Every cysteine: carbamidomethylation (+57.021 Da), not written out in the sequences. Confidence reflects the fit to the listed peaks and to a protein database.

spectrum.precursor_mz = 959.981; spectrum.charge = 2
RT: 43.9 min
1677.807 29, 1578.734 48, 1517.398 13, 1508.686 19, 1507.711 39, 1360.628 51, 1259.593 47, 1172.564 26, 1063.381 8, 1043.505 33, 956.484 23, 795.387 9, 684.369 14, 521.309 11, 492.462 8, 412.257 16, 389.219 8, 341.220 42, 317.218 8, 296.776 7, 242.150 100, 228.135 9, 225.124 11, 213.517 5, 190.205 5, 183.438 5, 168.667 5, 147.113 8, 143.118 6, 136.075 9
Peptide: LQVAFTSESGSQYGFAVK
P(correct): 99%
Modifications: none | Formula: C87H131N21O28 | Calculated mass: 1917.9472 Da | Bonds covered: 12 of 17 | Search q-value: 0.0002 | Protein: ABC transporter, substrate-binding protein, family 3 (ANACAC_00234, B0M9L5) | Taxon: Anaerostipes caccae | Order not fixed by the main ion series: L1-Q2, G10-Q12, G14-F15, A16-V17
Assignments: 242.150 -> b2, 1360.628 -> y13, 1578.734 -> y15, 1259.593 -> y12, 341.220 -> b3, 1507.711 -> y14, 1043.505 -> y10, 1677.807 -> y16, 1172.564 -> y11, 956.484 -> y9, 412.257 -> b4, 684.369 -> y6, 225.124 -> b2-NH3, 521.309 -> y5, 228.135 -> int. QV, 136.075 -> imm Y, 147.113 -> y1, 317.218 -> y3

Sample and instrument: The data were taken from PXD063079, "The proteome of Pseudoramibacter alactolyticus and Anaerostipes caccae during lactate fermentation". The study covers Anaerostipes caccae and Pseudoramibacter alactolyticus. Experimental condition: material: cells; time: mid-exponential phase. Proteolytic enzyme: trypsin. Instrument: Q Exactive, HCD.